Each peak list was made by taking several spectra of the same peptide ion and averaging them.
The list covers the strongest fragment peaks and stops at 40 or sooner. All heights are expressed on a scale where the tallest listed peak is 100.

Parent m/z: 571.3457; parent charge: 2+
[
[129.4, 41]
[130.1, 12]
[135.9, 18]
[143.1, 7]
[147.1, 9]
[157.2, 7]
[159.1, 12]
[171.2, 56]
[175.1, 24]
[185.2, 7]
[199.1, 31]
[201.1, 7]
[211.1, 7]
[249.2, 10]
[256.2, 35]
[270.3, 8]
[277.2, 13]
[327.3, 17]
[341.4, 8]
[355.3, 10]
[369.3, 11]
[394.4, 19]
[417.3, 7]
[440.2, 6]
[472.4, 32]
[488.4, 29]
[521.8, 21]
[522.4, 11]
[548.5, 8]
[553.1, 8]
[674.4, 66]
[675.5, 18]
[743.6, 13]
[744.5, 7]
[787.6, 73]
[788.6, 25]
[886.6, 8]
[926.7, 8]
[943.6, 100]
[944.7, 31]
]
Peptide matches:
1. VVGVLWANKR | 99%
Mods: none; Share of listed intensity explained: 74%; Bond coverage: 8 of 9
Fragment ions:
mz,ion
175.1,y1 +R
417.3,y3 +NK
488.4,y4 +A
674.4,y5 +W
787.6,y6 +L
394.4,y6++
886.6,y7 +V
943.6,y8 +G
472.4,y8++
521.8,y9++ +V
199.1,b2 +VV
256.2,b3 +G
355.3,b4 +V
157.2,y1-H2O
171.2,a2
327.3,a4
159.1,immonium W
675.5,y5 isotope
788.6,y6 isotope
944.7,y8 isotope

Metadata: Species: Zea mays. Dissociation method: HCD. Expect fragment mass errors of up to 0.5 m/z.